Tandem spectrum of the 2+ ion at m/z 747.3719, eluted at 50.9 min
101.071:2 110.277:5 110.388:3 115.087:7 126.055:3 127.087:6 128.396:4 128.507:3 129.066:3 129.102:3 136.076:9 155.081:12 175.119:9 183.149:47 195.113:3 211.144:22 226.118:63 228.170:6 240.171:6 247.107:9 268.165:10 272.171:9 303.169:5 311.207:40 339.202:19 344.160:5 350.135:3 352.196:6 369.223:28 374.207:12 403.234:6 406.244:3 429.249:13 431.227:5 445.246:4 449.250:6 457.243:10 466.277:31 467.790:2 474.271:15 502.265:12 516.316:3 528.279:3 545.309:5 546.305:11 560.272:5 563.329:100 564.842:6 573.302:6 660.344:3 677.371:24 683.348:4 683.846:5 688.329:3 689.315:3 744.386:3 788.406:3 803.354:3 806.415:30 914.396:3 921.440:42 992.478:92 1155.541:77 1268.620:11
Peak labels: y1 (175.119), y2 (272.171), y3 (369.223), y4 (466.277), y5 (563.329), y6 (677.371), y7 (806.415), y8 (921.440), y9 (992.478), y10 (1155.541), y11 (1268.620), y12++ (683.348), b2 (129.066), b3 (226.118), b4 (339.202), b5 (502.265), b6 (573.302), b7 (688.329), y3-NH3 (352.196), y4-NH3 (449.250), y5-NH3 (546.305), y6-NH3 (660.344), y7-H2O (788.406), a2 (101.071), a4 (311.207), a5 (474.271), a6 (545.309), internal GP-CO (127.087), internal GP (155.081), internal PL-CO (183.149), internal PP (195.113), internal PL (211.144), internal GPL (268.165), internal YAD (350.135), internal PLY (374.207), internal GPLY (431.227), internal PLYA (445.246), internal PLYAD (560.272), internal PLYADE (689.315), Y immonium (136.076), y12++ isotope (683.846)
Peptide call: AGPLYADENPPPPR
How sure: confident
Could also be: n/a
Modified residues: none | Calculated mass: 1492.7310 Da | Share of listed intensity explained: 88% | Backbone bonds with an ion: 12 of 13 | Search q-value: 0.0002 | Protein's organism: Chlorella vulgaris | Observed mass: 1492.729 Da

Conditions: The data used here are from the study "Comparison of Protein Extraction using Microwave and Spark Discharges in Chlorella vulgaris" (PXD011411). The biological material was derived from Chlorella vulgaris. Sample details: material: whole cells; treatment: spark discharge; extract: pellet; time: directly processed. Proteolysis: trypsin. The peptide ions were fragmented by HCD; the mass spectrometer was Q Exactive.